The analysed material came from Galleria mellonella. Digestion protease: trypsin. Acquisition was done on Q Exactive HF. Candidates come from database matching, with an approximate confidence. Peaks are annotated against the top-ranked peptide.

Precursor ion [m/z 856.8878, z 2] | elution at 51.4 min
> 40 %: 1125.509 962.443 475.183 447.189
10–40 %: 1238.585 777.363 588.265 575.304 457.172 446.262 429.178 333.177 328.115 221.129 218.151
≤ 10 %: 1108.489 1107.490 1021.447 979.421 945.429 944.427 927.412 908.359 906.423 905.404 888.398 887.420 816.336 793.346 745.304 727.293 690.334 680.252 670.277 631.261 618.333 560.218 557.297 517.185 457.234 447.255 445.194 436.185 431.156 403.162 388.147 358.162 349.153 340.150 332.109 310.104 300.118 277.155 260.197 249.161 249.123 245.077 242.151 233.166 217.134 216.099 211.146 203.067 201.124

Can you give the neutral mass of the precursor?
Using (m/z − 1.00728) × 2, the mass is 1711.761 Da.

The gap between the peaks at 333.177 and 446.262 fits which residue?
Here the gap is 113.085, a match for leucine or isoleucine (L/I) with its residue mass of 113.084.

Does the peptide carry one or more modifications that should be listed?
Yes. Reportable: cyclisation to pyroglutamate on the N-terminus.

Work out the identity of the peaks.
y2 at 218.15 | y3 at 333.18 | y4 at 446.26 | y5 at 575.30 | y6 at 690.33 | y7 at 777.36 | y9 at 962.44 | y10 at 1125.51 | y11 at 1238.59 | b3 at 328.12 | b4 at 475.18 | b5 at 588.27 | y2-17 at 201.12 | y5-18 at 557.30 | y8-18 at 887.42 | y8-17 at 888.40 | y9-18 at 944.43 | y10-18 at 1107.49 | y10-17 at 1108.49 | b3-18 at 310.10 | b4-18 at 457.17 | a3 at 300.12 | a4 at 447.19 | int. SD at 203.07 | int. QS at 216.10 | int. TF-28 at 221.13 | int. DE at 245.08 | int. TF at 249.12 | int. LY-28 at 249.16 | int. LY at 277.16 | int. SDE at 332.11 | int. DEL-18 at 340.15 | int. YGQ at 349.15 | int. DEL at 358.16 | int. GQSD at 388.15 | int. YGQS at 436.19 | int. SDEL at 445.19 | y9-18 isotope at 945.43

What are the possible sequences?
[Gln->pyro-Glu]-QDTFLYGQSDELDAK (99%)

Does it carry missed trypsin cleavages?
Missed cleavages: none.

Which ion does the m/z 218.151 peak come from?
m/z 218.151 = y2; the last 2 residues (AK), charge 1+.

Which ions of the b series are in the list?
b3, b4 and b5.